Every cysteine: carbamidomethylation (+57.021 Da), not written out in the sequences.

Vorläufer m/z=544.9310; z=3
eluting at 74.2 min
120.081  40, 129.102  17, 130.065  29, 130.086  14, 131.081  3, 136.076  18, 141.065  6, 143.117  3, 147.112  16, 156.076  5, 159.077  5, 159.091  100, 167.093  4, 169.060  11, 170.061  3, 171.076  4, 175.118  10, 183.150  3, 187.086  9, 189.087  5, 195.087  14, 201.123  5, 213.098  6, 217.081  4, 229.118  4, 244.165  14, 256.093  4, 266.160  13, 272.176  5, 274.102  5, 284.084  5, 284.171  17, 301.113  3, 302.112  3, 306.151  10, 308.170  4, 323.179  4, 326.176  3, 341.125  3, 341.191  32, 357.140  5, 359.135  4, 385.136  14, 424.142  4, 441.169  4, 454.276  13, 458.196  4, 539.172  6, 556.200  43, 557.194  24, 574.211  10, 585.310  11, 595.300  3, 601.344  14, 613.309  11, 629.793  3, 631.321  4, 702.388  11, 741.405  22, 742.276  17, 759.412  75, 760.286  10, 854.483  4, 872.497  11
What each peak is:
mz,ion
147.112,y1
284.171,y2
341.191,y3
454.276,y4
601.344,y5
702.388,y6
759.412,y7
872.497,y8
301.113,b3
574.211,b6
760.286,b7
129.102,y1-H2O
130.086,y1-NH3
266.160,y2-H2O
323.179,y3-H2O
741.405,y7-H2O
854.483,y8-H2O
169.060,b2-NH3
284.084,b3-NH3
385.136,b4-NH3
441.169,b5-H2O
556.200,b6-H2O
742.276,b7-H2O
131.081,TG-CO internal
141.065,TG-H2O internal
159.077,TG internal
167.093,GH-CO internal
189.087,DT-CO internal
195.087,GH internal
217.081,DT internal
256.093,GDT-H2O internal
274.102,GDT internal
302.112,DW internal
308.170,LGH internal
359.135,GDW internal
120.081,immonium F
159.091,immonium W
Leading candidate: QGDTGDWIGTFLGHK at M+1 (confidence 0.90)
PTMs: none
Calculated mass: 1630.7740 Da
Explained intensity: 74%
Protein match: Serine-threonine kinase receptor-associated protein (STRAP, Q9Y3F4)
Residues: 45-59
Taxon: Homo sapiens

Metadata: The sample is from Homo sapiens. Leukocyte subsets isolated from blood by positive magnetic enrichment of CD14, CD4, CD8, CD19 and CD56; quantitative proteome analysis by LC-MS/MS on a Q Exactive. The sample: clinical group: rheumatoid arthritis; material: CD19+ B cells; treatment: tocilizumab; time: 4 months; method: LC-MS/MS Q Exactive. Digestion enzyme: trypsin. MS/MS fragmentation: HCD.